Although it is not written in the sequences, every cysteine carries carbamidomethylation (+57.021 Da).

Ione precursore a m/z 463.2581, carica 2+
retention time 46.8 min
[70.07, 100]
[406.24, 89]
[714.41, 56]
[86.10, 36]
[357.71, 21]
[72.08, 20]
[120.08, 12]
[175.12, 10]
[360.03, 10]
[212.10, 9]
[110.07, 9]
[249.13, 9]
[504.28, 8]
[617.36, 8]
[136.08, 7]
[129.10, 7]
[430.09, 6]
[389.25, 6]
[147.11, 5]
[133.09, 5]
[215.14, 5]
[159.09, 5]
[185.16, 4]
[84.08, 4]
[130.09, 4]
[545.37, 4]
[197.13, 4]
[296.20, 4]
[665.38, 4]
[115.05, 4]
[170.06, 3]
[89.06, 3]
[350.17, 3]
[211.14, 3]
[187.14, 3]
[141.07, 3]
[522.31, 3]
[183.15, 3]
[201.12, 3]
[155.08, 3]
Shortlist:
- GGPPIDLTR	0.99
Modified residues: none | Elemental formula: C40H68N12O13 | Matched intensity: 73% | Stretches of unproven order: L7-T8
Peak assignments: 70.07 P immonium | 86.10 L/I immonium | 115.05 b(2) | 155.08 int GP | 175.12 y(1) | 183.15 int PI-CO | 187.14 int LT-CO | 197.13 int LT-H2O | 211.14 int PI | 212.10 b(3) | 215.14 int LT | 357.71 y(6)²⁺ | 389.25 y(3) | 406.24 y(7)²⁺ | 504.28 y(4) | 617.36 y(5) | 714.41 y(6)

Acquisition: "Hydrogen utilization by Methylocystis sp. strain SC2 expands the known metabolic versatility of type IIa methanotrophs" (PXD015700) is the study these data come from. The sample was prepared from Methylocystis hydrogenophila. Experimental condition: strain: SC2; material: cells. The sample was digested using trypsin. Instrument: Q Exactive.